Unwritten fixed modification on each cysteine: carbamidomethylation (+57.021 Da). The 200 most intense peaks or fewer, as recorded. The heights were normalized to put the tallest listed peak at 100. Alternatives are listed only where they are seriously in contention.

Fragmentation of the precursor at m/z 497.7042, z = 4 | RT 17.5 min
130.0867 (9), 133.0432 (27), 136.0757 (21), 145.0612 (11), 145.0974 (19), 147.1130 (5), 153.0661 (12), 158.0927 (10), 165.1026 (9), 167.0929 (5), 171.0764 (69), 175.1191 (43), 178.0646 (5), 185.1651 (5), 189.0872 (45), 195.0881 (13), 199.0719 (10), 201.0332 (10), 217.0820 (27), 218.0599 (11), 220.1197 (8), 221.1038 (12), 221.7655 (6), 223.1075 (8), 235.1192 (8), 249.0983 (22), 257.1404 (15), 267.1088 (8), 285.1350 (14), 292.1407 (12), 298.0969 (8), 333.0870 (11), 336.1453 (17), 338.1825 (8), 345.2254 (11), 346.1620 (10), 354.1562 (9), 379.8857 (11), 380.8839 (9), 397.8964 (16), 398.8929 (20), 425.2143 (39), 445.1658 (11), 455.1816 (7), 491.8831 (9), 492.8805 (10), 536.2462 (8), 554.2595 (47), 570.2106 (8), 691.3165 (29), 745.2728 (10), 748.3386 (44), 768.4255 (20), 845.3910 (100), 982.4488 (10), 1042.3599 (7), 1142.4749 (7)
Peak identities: y1 (175.1191) | y2 (338.1825) | y3 (425.2143) | y4 (554.2595) | y5 (691.3165) | y5++ (346.1620) | y6 (748.3386) | y7 (845.3910) | y8 (982.4488) | y9 (1142.4749) | b2 (217.0820) | y1-NH3 (158.0927) | y4-H2O (536.2462) | b2-H2O (199.0719) | a2 (189.0872) | GH-CO internal (167.0929) | GH internal (195.0881) | GC internal (218.0599) | HP internal (235.1192) | HE-H2O internal (249.0983) | HF-CO internal (257.1404) | HE internal (267.1088) | HF internal (285.1350) | HPG internal (292.1407) | CH internal (298.0969) | DGC internal (333.0870) | HFC internal (445.1658) | imm. C(cam) (133.0432) | imm. Y (136.0757)
Suggested sequence: TDGCQHFCHPGHESYR
Posterior probability: 0.99
Alternatives: none close
Mods: only the fixed ones | Bonds covered: 10 of 15 | Protein: Vitamin K-dependent protein Z (PROZ, F6SR87) | Location: 133-148 | Stretches of unproven order: T1-D2, G3-F7

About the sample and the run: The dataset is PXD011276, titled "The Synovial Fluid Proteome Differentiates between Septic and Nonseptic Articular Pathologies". The origin of the sample is Equus caballus. Synovial fluid treated with hyaluronidase, low-abundance proteins enriched with ProteoMiner beads, on-bead trypsin digestion with RapiGest; nano-LC C18 2 h gradient, Q Exactive HF positive DDA top12 HCD; Progenesis QI label-free quantification. The sample: material: synovial fluid; health: healthy; collection: post mortem, abattoir; extract: ProteoMiner low-abundance protein enrichment, on-bead tryptic digest. Enzymatic digestion was performed using trypsin.